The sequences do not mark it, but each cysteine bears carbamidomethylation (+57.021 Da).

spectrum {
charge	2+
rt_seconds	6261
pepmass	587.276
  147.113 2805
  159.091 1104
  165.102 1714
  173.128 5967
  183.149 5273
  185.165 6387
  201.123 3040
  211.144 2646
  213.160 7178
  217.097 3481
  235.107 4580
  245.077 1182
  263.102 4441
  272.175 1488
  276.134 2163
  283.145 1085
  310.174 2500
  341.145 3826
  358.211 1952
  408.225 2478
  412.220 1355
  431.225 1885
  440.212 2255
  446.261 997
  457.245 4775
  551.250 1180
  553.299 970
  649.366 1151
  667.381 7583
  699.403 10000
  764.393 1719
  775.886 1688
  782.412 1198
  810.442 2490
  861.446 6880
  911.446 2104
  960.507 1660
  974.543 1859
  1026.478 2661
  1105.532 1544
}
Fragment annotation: 147.11 (y1 +K), 310.17 (y2 +Y), 457.25 (y3 +F), 667.38 (y5 +PI), 782.41 (y6 +D), 911.45 (y7 +E), 1026.48 (y8 +D), 263.10 (b2 +FD), 440.21 (y3-NH3), 553.30 (y4-NH3), 764.39 (y6-H2O), 235.11 (a2), 358.21 (int. PIF)
Sequence: FDEDPIFYK, 99%
Mods: none
Theoretical neutral mass: 1172.5390 Da
Intensity explained: 33%
Bonds covered: 7 of 8
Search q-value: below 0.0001
Source protein: Type I restriction enzyme endonuclease subunit (hsdR, Q6MH63)
Taxon: Bdellovibrio bacteriovorus
Stretches of unproven order: P5-I6

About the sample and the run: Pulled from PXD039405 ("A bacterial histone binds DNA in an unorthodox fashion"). Experimental condition: organism: Bdellovibrio bacteriovorus; material: cells; extract: whole cell extract; method: Q Exactive, HCD, 120 min gradient. Peptides were produced with trypsin as the protease. Ions fragmented via HCD.